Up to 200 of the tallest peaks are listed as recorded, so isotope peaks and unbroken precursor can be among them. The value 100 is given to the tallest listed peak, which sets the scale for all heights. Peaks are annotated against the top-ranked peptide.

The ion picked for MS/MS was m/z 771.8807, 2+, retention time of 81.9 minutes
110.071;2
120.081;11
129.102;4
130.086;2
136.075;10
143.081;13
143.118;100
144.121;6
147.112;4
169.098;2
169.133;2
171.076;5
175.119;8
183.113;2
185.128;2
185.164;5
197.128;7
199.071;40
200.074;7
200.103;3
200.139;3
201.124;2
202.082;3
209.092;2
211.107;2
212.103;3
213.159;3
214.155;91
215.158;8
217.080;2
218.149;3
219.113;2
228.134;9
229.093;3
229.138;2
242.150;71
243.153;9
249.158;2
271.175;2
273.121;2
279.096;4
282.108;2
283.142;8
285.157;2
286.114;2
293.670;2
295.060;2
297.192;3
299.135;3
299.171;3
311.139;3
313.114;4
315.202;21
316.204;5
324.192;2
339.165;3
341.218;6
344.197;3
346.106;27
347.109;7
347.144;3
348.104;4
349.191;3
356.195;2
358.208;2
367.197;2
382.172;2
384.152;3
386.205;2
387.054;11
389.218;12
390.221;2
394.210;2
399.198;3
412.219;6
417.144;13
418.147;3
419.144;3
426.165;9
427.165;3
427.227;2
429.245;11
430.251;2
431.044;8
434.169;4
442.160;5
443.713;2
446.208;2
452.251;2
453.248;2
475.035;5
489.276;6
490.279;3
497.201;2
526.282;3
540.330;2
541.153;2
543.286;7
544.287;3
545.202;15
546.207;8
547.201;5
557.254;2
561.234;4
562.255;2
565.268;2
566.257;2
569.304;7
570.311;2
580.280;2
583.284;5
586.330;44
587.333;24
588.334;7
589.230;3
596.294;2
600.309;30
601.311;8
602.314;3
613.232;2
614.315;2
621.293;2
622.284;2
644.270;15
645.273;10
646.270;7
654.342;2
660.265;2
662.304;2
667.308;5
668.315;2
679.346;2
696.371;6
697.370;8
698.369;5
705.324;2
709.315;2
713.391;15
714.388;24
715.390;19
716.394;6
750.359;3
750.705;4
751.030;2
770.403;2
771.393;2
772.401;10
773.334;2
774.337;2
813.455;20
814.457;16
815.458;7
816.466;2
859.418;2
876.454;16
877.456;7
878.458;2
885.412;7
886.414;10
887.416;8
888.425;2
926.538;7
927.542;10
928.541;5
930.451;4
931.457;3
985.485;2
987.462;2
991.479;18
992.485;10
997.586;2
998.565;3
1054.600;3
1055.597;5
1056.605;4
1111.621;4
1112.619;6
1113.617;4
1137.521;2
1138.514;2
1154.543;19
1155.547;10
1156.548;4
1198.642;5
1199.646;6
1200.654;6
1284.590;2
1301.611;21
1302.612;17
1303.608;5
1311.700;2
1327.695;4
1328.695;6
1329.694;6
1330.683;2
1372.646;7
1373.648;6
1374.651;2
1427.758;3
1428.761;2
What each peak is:
| m/z | ion |
|---|---|
| 147.112 | y1 |
| 218.149 | y2 |
| 315.202 | y3 |
| 429.245 | y4 |
| 543.286 | y5 |
| 600.309 | y6 |
| 713.391 | y7 |
| 876.454 | y8 |
| 991.479 | y9 |
| 1154.543 | y10 |
| 1301.611 | y11 |
| 1372.646 | y12 |
| 242.150 | b2 |
| 389.218 | b3 |
| 667.308 | b5 |
| 129.102 | y1-H2O |
| 130.086 | y1-NH3 |
| 200.139 | y2-H2O |
| 201.124 | y2-NH3 |
| 297.192 | y3-H2O |
| 412.219 | y4-NH3 |
| 583.284 | y6-NH3 |
| 696.371 | y7-NH3 |
| 859.418 | y8-NH3 |
| 1137.521 | y10-NH3 |
| 1284.590 | y11-NH3 |
| 143.118 | a1 |
| 214.155 | a2 |
| 169.098 | internal-PA |
| 212.103 | internal-NP |
| 219.113 | internal-AF |
| 229.093 | internal-NN |
| 279.096 | internal-YD |
| 283.142 | internal-FY-CO |
| 285.157 | internal-IGN |
| 286.114 | internal-GNN |
| 311.139 | internal-FY |
| 382.172 | internal-AFY |
| 399.198 | internal-IGNN |
| 426.165 | internal-FYD |
| 442.160 | internal-YDY |
| 497.201 | internal-AFYD |
| 589.230 | internal-FYDY |
| 120.081 | immonium F |
| 136.075 | immonium Y |
| 144.121 | a1 M+1 |
| 215.158 | a2 M+1 |
| 243.153 | b2 M+1 |
| 316.204 | y3 M+1 |
| 390.221 | b3 M+1 |
| 427.165 | internal-FYD M+1 |
| 430.251 | y4 M+1 |
| 544.287 | y5 M+1 |
| 601.311 | y6 M+1 |
| 602.314 | y6 M+2 |
| 668.315 | b5 M+1 |
| 877.456 | y8 M+1 |
| 878.458 | y8 M+2 |
| 992.485 | y9 M+1 |
| 1155.547 | y10 M+1 |
| 1156.548 | y10 M+2 |
| 1302.612 | y11 M+1 |
| 1303.608 | y11 M+2 |
| 1373.648 | y12 M+1 |
| 1374.651 | y12 M+2 |
Candidates, best first: {"(+57.02)-LAFYDYIGNNPAK": 0.85, "anything else": 0.15}
Chemical formula: C72H103N17O21
Error: -3.0 ppm
Intensity explained: 48%
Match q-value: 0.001
Neutral mass: 1541.747 Da
Residues whose order the peaks leave open: none

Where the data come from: Organism: Arabidopsis thaliana. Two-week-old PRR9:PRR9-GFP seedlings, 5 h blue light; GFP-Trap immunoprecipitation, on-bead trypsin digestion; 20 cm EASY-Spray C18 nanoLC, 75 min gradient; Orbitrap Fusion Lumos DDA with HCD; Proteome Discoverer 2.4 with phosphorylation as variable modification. Conditions of this sample: genotype: PRR9:PRR9-GFP transgenic; material: seedlings; treatment: blue light 40 µmol m-2 s-1; time: 5 h blue light from ZT0 (ZT5); medium: MS medium with 3% sucrose; extract: GFP-Trap immunoprecipitation of PRR9-GFP, on-bead trypsin digest. Proteolytic enzyme: trypsin. Mass spectrometer: Orbitrap Fusion Lumos. Fragmentation method: HCD.